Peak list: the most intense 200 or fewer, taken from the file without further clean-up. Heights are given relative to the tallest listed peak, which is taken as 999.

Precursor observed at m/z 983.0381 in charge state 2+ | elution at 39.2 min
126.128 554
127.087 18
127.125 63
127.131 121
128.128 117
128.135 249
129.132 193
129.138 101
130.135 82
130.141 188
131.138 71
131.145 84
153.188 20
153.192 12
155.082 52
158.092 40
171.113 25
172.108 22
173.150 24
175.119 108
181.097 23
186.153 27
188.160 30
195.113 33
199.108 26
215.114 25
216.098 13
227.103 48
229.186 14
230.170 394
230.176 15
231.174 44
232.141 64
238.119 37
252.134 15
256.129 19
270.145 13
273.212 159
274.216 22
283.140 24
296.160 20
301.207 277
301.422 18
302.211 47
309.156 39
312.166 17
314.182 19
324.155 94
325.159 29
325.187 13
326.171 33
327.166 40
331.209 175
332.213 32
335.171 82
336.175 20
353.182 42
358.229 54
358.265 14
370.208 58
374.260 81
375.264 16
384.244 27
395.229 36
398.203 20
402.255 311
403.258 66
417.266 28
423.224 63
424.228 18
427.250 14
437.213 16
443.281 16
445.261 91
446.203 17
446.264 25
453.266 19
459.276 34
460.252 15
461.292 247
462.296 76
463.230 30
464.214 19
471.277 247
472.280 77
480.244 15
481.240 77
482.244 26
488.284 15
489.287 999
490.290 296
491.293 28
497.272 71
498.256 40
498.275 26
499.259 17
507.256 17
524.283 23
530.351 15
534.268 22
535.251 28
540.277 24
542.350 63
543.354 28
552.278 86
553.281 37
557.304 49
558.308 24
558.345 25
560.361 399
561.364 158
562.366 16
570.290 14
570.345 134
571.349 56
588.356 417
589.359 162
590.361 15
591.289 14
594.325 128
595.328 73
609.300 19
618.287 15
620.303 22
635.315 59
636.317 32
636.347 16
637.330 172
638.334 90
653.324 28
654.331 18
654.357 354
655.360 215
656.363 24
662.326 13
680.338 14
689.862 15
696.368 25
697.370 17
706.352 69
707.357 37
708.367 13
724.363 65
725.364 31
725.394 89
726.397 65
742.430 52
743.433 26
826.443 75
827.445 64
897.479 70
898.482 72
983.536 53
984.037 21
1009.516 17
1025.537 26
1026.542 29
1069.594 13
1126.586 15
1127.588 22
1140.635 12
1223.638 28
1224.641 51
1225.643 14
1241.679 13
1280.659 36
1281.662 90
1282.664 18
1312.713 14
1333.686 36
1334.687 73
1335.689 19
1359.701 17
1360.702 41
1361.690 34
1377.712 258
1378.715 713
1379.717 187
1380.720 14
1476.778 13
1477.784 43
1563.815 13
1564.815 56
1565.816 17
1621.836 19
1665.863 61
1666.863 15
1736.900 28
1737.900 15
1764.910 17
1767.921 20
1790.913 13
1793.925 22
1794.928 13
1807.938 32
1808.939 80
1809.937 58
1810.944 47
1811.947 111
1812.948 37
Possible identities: {"[+229.1629]-ATSVPGPTQATAPPEVGR": 0.99}
Chemical formula: C82[13C]4H142N23[15N]O28; Monoisotopic mass: 1964.0530 Da; Precursor error: +4.4 ppm; Matched intensity: 71%; Backbone bonds with an ion: 17 of 17; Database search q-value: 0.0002; Precursor neutral mass: 1964.062 Da
Fragment ions: 126.128 (reporter); 127.087 (int. PG-28); 127.125 (reporter); 127.131 (reporter); 128.128 (reporter); 128.135 (reporter); 129.132 (reporter); 129.138 (reporter); 130.135 (reporter); 130.141 (reporter); 131.138 (reporter); 131.145 (reporter); 155.082 (int. PG); 158.092 (y1-17); 171.113 (int. PT-28); 175.119 (y1); 181.097 (int. PT-18); 195.113 (int. PP); 199.108 (int. PT); 215.114 (y2-17); 227.103 (int. PE); 230.170 (intact tag); 231.174 (intact tag 13C); 232.141 (y2); 238.119 (int. GPT-18); 252.134 (int. PGP); 256.129 (int. GPT); 270.145 (int. TAP); 273.212 (a1); 274.216 (a1 13C); 301.207 (b1); 302.211 (b1 13C); 309.156 (int. PTQ-18); 314.182 (y3-17); 324.155 (int. PPE); 325.159 (int. PPE 13C); 326.171 (int. PEV); 327.166 (int. PTQ); 331.209 (y3); 332.213 (y3 13C); 353.182 (int. PGPT); 374.260 (a2); 375.264 (a2 13C); 384.244 (b2-18); 398.203 (int. PTQA); 402.255 (b2); 403.258 (b2 13C); 423.224 (int. PPEV); 424.228 (int. PPEV 13C); 460.252 (y4); 461.292 (a3); 462.296 (a3 13C); 471.277 (b3-18); 472.280 (b3-18 13C); 480.244 (int. PPEVG); 481.240 (int. PGPTQ); 482.244 (int. PGPTQ 13C); 489.287 (b3); 490.290 (b3 13C); 491.293 (b3 13C2); 540.277 (y5-17); 552.278 (int. PGPTQA); 553.281 (int. PGPTQA 13C); 557.304 (y5); 558.308 (y5 13C); 560.361 (a4); 561.364 (a4 13C); 562.366 (a4 13C2); 570.290 (int. PTQATA); 570.345 (b4-18); 571.349 (b4-18 13C); 588.356 (b4); 589.359 (b4 13C); 590.361 (b4 13C2); 636.347 (y6-18); 637.330 (y6-17); 638.334 (y6-17 13C); 654.357 (y6); 655.360 (y6 13C); 656.363 (y6 13C2); 725.394 (y7); 726.397 (y7 13C); 742.430 (b6); 743.433 (b6 13C); 826.443 (y8); 827.445 (y8 13C); 897.479 (y9); 898.482 (y9 13C); 1025.537 (y10); 1026.542 (y10 13C); 1126.586 (y11); 1223.638 (y12); 1280.659 (y13); 1359.701 (y14-18); 1377.712 (y14); 1476.778 (y15); 1563.815 (y16)

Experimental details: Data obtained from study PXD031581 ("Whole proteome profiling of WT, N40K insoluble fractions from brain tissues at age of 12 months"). Species of origin: Mus musculus. Conditions of this sample: run type: fraction series; material: hippocampus; time: 12 months of age; extract: RIPA-insoluble fraction (8 M urea, 2% SDS); tmt mix: wild type and N40K transgenic; fraction: 33. Protein cleavage by trypsin. Precursors were fragmented using HCD; instrument: Q Exactive HF.